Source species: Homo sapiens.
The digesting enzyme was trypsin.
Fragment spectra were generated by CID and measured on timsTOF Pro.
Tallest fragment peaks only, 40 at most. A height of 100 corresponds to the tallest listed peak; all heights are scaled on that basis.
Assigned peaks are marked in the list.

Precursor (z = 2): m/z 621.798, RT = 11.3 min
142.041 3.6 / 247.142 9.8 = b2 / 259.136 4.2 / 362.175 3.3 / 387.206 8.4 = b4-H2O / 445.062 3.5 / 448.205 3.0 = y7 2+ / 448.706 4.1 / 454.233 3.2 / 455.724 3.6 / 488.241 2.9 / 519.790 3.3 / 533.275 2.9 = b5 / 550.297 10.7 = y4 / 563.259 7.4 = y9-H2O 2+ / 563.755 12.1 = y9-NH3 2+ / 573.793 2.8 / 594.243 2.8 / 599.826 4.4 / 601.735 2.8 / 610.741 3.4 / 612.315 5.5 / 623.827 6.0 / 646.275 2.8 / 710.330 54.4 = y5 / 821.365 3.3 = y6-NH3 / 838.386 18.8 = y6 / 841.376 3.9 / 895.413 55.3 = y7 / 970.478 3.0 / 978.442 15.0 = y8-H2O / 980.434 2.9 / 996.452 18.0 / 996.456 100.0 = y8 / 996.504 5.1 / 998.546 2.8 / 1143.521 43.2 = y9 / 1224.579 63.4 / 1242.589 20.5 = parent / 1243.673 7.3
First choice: VFTGQC(cam)FIDR - 0.99
Modifications: carbamidomethylation on C6 | Molecular formula: C55H83N15O16S | Theoretical neutral mass: 1241.5863 Da | Bonds covered: 6 of 9 | Protein: Avidin (AVD, P02701) | Position in protein: 102-111 | Taxon: Gallus gallus | Neutral mass: 1241.581 Da | Order not fixed by the main ion series: F7-R10